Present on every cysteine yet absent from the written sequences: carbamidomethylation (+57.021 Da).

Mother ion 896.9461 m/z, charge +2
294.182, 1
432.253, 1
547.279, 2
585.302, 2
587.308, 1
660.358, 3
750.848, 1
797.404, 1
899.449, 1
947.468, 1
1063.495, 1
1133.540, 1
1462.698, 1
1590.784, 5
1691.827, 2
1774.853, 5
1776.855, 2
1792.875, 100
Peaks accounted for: 294.182 y2; 432.253 b4; 547.279 b5; 585.302 y4; 660.358 b6; 947.468 y7; 1133.540 y9; 1462.698 y12; 1590.784 y13; 1691.827 y14; 1792.875 parent
Best candidate: TTKTDLADNTFYQFK
Probability correct: 90%
Formula: C81H121N19O27
Calculated monoisotopic mass: 1791.8679 Da
Matched intensity: 91%
Bonds covered: 9 of 14
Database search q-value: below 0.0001
Source protein: Surface antigen (SAMN05444388_101477, A0A1M5GMC7)
Protein positions: 620-634
Order taken from the database: A7-D8, N9-F11, Y12-Q13, F14-K15

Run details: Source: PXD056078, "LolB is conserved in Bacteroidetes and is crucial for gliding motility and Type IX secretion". The specimen is from Flavobacterium johnsoniae. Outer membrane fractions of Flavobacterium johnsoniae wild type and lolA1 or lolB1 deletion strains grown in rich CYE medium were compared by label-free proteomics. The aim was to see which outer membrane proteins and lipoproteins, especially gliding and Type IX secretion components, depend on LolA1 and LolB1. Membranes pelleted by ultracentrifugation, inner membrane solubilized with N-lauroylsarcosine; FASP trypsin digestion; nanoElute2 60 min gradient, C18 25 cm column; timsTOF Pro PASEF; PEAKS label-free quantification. The protein sample was treated with trypsin for digestion. Run on timsTOF Pro.